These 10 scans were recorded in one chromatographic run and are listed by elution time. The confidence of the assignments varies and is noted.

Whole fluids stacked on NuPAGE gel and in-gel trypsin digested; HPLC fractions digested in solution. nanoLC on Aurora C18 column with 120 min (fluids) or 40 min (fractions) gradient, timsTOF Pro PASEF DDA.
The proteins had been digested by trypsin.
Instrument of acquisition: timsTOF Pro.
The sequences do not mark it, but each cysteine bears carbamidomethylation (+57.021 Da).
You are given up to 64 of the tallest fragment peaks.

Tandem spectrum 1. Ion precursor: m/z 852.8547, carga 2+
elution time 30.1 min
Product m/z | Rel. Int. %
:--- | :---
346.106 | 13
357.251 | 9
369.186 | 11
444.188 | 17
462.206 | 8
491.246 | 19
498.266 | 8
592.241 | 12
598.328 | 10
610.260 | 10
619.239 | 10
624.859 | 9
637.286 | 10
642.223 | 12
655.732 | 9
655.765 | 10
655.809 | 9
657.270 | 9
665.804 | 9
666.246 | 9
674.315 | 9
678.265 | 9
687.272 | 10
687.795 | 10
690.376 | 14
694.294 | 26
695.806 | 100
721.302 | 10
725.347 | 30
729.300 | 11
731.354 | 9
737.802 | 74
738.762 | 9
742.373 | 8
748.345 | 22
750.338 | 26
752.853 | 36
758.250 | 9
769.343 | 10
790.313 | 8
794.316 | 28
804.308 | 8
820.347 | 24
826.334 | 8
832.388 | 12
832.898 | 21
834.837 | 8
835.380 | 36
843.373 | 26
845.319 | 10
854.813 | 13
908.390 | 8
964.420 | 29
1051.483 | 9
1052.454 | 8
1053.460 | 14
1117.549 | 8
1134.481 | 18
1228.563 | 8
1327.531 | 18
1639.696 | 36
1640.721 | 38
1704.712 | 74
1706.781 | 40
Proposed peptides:
* VMFEM(ox)SESGAETQDK, probability 90%
Modified residues: oxidation on M5 | Molecular formula: C69H109N17O29S2 | Precursor mass error: -4.1 ppm | Order not fixed by the main ion series: V1-M2, E4-S6, G9-E11, T12-K15
Peak labels: 491.25 is y4, 748.35 is y7, 835.38 is y8, 964.42 is y9, 1327.53 is y12, 737.80 is y13^2, 794.32 is y14-H2O^2, 1704.71 is p

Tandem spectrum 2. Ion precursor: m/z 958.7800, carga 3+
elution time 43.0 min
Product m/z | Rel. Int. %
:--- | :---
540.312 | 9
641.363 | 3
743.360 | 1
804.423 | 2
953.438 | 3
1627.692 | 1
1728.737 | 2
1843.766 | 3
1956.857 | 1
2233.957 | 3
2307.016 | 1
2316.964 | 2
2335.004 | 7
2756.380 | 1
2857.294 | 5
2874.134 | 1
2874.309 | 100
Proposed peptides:
* (ac)-ADKEEKPVGEEEDETDLNYTPPAQK, probability 90%
Modified residues: acetylation on the N-terminus | Molecular formula: C122H188N30O50 | Precursor mass error: +3.2 ppm | Order not fixed by the main ion series: A1-K6, P7-E14, P21-K25
Peak labels: 540.31 is y5, 641.36 is y6, 804.42 is y7, 743.36 is b6, 1627.69 is b14, 1728.74 is b15, 1843.77 is b16, 1956.86 is b17, 2233.96 is b19, 2335.00 is b20, 2307.02 is a20, 2874.31 is p

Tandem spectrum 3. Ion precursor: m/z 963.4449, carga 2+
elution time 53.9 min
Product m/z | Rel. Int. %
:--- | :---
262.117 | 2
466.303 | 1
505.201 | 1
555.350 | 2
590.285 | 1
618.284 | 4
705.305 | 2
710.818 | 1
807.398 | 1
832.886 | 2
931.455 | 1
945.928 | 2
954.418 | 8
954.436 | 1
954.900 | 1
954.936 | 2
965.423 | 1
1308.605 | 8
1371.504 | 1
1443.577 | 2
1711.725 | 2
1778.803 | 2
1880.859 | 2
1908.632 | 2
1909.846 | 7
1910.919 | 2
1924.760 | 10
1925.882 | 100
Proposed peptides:
* FNLNEPFEETTADDRK, probability 60%
* something unlisted, probability 40%
Peak labels: 1308.61 is y11, 832.89 is y14^2, 1778.80 is y15, 262.12 is b2, 618.28 is b5, 590.29 is a5, 954.44 is p-H2O^2, 954.94 is p-NH3^2, 1925.88 is p

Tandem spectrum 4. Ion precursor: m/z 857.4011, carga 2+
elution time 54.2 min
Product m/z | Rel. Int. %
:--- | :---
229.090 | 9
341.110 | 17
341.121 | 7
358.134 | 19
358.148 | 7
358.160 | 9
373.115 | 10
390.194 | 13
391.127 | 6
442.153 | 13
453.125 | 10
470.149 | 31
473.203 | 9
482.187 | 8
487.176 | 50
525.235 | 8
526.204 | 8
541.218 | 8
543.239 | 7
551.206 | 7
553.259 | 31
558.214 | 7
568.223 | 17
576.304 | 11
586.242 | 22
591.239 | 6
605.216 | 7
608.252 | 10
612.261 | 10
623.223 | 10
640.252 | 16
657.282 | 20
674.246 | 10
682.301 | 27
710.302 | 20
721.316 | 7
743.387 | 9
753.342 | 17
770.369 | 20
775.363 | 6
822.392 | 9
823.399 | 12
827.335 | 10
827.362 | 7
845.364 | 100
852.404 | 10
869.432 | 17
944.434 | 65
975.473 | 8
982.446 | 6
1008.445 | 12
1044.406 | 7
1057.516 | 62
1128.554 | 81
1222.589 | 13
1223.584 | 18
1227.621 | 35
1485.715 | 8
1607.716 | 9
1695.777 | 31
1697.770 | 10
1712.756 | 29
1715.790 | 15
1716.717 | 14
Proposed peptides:
* NNEEVALVYEYQDK, probability 99%
Modified residues: none | Molecular formula: C75H112N18O28 | Precursor mass error: -1.0 ppm | Source protein: Complement C1q-like protein 4 (LOC106566534, A0A1S3LGM9) | Order not fixed by the main ion series: Q12-K14
Peak labels: 390.19 is y3, 553.26 is y4, 682.30 is y5, 845.36 is y6, 944.43 is y7, 1057.52 is y8, 1128.55 is y9, 1227.62 is y10, 1485.72 is y12, 229.09 is b2, 358.13 is b3, 487.18 is b4, 586.24 is b5, 657.28 is b6, 770.37 is b7, 869.43 is b8, 341.11 is b3-NH3, 470.15 is b4-NH3, 640.25 is b6-NH3, 753.34 is b7-NH3, 852.40 is b8-NH3, 358.16 is internal-EEV

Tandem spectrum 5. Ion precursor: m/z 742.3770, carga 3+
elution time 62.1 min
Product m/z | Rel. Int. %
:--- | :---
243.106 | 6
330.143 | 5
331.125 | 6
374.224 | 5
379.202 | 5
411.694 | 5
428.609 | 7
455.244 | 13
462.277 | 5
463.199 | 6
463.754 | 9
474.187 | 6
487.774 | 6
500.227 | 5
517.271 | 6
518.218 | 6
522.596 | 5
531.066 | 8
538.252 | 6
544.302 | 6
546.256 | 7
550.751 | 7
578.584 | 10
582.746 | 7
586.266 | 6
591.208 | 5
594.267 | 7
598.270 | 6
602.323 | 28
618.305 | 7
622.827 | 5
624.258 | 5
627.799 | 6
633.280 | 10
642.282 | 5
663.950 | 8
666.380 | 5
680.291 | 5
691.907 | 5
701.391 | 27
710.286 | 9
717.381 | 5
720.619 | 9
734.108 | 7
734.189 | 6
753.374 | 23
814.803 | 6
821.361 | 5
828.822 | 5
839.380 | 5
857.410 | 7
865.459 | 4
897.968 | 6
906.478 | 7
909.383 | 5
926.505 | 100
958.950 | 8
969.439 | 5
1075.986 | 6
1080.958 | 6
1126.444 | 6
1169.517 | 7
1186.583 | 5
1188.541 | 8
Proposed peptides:
* SNQSPQLTSNEIPQVDLAQR, probability 90%
Modified residues: none | Molecular formula: C92H153N29O35 | Precursor mass error: +0.4 ppm | Order not fixed by the main ion series: S1-Q3, S4-Q6, L7-I12, P13-Q14, D16-R20
Peak labels: 602.32 is y5, 701.39 is y6, 926.51 is y8, 463.75 is y8^2, 330.14 is b3, 642.28 is b6, 455.24 is y8-NH3^2, 839.38 is b8-NH3, 331.13 is internal-SNE

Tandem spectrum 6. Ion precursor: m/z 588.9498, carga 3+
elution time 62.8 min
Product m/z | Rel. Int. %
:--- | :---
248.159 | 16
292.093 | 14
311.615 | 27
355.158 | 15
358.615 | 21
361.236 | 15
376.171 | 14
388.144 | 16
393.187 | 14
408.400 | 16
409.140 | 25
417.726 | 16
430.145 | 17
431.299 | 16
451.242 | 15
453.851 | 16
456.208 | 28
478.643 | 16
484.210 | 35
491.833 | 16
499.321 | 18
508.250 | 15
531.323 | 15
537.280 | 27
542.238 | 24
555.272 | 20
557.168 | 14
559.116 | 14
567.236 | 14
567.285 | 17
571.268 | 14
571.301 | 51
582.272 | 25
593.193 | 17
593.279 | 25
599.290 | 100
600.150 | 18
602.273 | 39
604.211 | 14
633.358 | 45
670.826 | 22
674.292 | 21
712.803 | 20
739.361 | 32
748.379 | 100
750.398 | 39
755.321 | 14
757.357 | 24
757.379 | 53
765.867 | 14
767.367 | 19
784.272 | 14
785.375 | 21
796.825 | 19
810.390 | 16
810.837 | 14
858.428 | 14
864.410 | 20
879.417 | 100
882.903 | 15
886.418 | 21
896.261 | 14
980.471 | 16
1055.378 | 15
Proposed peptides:
* SHLNFWTMDGNTLTK, probability 90%
Modified residues: none | Molecular formula: C78H117N21O24S | Precursor mass error: -1.4 ppm | Order not fixed by the main ion series: S1-F5, G10-L13, T14-K15
Peak labels: 248.16 is y2, 633.36 is y6, 748.38 is y7, 879.42 is y8, 980.47 is y9, 599.29 is b5, 785.38 is b6, 393.19 is b6^2, 886.42 is b7, 767.37 is b6-H2O, 757.38 is a6, 388.14 is internal-DGNT

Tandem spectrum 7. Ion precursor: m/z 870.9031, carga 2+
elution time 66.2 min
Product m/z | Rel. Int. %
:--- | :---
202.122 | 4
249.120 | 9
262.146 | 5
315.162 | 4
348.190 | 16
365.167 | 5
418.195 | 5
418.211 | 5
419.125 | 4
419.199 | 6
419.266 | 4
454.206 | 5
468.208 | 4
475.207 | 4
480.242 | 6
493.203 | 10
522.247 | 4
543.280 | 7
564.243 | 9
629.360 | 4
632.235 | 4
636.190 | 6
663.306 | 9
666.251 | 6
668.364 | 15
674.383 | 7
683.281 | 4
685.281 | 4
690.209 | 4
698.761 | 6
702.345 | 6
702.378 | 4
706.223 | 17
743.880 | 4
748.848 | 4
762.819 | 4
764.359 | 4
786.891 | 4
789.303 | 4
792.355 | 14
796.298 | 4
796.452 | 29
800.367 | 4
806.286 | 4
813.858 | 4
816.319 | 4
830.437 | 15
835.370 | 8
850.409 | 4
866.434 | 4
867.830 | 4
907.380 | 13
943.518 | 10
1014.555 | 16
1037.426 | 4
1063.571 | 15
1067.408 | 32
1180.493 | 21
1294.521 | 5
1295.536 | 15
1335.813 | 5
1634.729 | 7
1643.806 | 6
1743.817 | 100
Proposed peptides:
* TFVVNICDEVAECGK, probability 99%
Modified residues: only the fixed ones | Molecular formula: C73H117N19O26S2 | Precursor mass error: +3.3 ppm | Order not fixed by the main ion series: T1-F2, E12-K15
Peak labels: 493.20 is y4, 564.24 is y5, 663.31 is y6, 792.36 is y7, 907.38 is y8, 1067.41 is y9, 1180.49 is y10, 1294.52 is y11, 249.12 is b2, 348.19 is b3, 674.38 is b6, 543.28 is b5-H2O

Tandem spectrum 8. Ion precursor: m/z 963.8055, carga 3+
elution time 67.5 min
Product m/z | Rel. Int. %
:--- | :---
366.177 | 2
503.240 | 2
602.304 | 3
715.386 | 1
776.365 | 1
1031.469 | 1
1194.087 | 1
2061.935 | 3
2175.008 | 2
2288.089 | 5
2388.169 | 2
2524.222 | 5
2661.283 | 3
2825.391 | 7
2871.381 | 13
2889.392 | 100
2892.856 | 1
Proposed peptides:
* EVHHVLIFFTDGAFNM(ox)GGRPDDTVAK, probability 90%
Modified residues: oxidation on M16 | Molecular formula: C129H193N35O39S | Precursor mass error: +1.1 ppm | Order not fixed by the main ion series: E1-V2, F8-D11, G12-K26
Peak labels: 776.37 is y15^2, 2061.94 is y19, 1031.47 is y19^2, 2175.01 is y20, 2288.09 is y21, 1194.09 is y22^2, 2524.22 is y23, 2661.28 is y24, 366.18 is b3, 503.24 is b4, 602.30 is b5, 715.39 is b6, 2889.39 is p

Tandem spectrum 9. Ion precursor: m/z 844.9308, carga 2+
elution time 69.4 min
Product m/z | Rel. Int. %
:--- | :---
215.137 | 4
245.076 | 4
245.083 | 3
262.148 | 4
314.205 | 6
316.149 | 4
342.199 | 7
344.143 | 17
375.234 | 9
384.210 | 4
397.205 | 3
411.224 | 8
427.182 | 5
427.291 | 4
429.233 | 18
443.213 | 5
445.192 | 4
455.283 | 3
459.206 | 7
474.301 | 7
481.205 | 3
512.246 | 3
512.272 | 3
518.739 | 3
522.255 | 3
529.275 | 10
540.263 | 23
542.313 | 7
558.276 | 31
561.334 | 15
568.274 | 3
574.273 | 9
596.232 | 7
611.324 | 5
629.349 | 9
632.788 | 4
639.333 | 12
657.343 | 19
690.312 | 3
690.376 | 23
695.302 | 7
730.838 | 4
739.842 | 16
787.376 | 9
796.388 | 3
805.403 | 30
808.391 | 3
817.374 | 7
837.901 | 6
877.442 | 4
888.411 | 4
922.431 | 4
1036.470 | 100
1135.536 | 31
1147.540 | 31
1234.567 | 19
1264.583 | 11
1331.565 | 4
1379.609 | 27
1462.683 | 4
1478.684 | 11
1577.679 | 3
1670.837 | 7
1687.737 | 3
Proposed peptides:
* LIDLSPQNLVDCSSK, probability 99%
Modified residues: only the fixed ones | Molecular formula: C71H121N19O26S | Precursor mass error: +1.2 ppm | Order not fixed by the main ion series: P6-Q7, C12-K15
Peak labels: 481.21 is y4, 596.23 is y5, 695.30 is y6, 808.39 is y7, 922.43 is y8, 1147.54 is y10, 574.27 is y10^2, 1234.57 is y11, 1462.68 is y13, 342.20 is b3, 455.28 is b4, 542.31 is b5, 314.21 is a3, 427.29 is a4

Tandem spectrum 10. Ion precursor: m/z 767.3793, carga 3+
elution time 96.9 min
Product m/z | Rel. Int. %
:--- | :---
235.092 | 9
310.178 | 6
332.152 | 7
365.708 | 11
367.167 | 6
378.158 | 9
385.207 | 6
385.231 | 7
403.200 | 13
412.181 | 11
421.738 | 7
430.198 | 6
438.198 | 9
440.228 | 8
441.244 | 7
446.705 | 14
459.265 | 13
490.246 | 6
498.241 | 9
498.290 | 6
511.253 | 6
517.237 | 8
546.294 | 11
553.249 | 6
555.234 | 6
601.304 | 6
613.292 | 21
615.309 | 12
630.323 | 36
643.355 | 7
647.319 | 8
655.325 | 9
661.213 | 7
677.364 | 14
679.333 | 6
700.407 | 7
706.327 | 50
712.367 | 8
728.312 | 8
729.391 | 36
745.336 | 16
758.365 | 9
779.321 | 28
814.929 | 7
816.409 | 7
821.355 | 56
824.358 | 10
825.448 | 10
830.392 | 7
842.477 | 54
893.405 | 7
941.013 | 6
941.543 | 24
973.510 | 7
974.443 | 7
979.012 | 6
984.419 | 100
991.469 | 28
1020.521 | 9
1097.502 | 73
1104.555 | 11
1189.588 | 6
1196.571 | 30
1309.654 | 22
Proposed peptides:
* MMPYAANLVLVLYDCSGNLR, probability 90%
Modified residues: only the fixed ones | Molecular formula: C101H162N26O29S3 | Precursor mass error: -0.1 ppm | Order not fixed by the main ion series: M1-N7, L8-V9, G17-R20
Peak labels: 459.27 is y4, 546.29 is y5, 706.33 is y6, 821.36 is y7, 984.42 is y8, 1097.50 is y9, 1196.57 is y10, 1309.65 is y11, 655.33 is y11^2, 779.32 is b7, 991.47 is b9, 1104.56 is b10, 974.44 is b9-NH3, 235.09 is a2, 403.20 is internal-PYAA, 517.24 is internal-PYAAN, 630.32 is internal-PYAANL